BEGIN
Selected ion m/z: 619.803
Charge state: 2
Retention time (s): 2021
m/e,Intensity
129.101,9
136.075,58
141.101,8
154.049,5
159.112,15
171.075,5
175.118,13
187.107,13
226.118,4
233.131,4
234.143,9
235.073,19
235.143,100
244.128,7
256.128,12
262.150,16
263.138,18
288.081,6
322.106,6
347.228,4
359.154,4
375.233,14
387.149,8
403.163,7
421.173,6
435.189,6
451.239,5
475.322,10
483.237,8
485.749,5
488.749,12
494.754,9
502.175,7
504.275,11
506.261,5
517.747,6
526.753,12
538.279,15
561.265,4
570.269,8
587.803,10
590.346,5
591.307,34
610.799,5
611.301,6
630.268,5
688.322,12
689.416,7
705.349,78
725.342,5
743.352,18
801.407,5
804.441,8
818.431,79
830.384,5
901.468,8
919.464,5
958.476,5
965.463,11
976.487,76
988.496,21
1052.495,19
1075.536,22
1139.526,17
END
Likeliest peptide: VSSM(ox)LNSELSR, near certain
Modified residues: oxidation on M4
Elemental formula: C49H87N15O20S
Calculated mass: 1237.5973 Da
Share of listed intensity explained: 54%
Backbone bonds with an ion: 10 of 10
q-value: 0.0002
Taxon: Methanococcus maripaludis
Observed mass: 1237.591 Da
Residues whose order the peaks leave open: none
Peak identities: 175.12 y1, 262.15 y2, 375.23 y3, 504.28 y4, 591.31 y5, 705.35 y6, 818.43 y7, 965.46 y8, 483.24 y8^2, 1052.50 y9, 526.75 y9^2, 1139.53 y10, 570.27 y10^2, 187.11 b2, 421.17 b4, 688.32 y6-NH3, 801.41 y7-NH3, 901.47 y8-CH4SO, 451.24 y8-CH4SO^2, 988.50 y9-CH4SO, 494.75 y9-CH4SO^2, 517.75 y9-H2O^2, 1075.54 y10-CH4SO, 561.27 y10-H2O^2, 256.13 b3-H2O, 403.16 b4-H2O, 159.11 a2, 587.80 precursor-CH4SO^2, 610.80 precursor-H2O^2, 235.07 internal SM(ox), 322.11 internal SSM(ox), 435.19 internal SSM(ox)L, 611.30 precursor-H2O^2 isotope
Looks chimeric with: YVGDDVDKISK (2+), giving 234.14 y2, 263.14 b2, 347.23 y3, 475.32 y4, 590.35 y5, 689.42 y6, 804.44 y7, 919.46 y8, 976.49 y9

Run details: The analysed material came from Methanococcus maripaludis. Sample details: material: Strep-Tactin affinity-purified protein complexes. The digesting enzyme was trypsin. MS used: Orbitrap Fusion Lumos.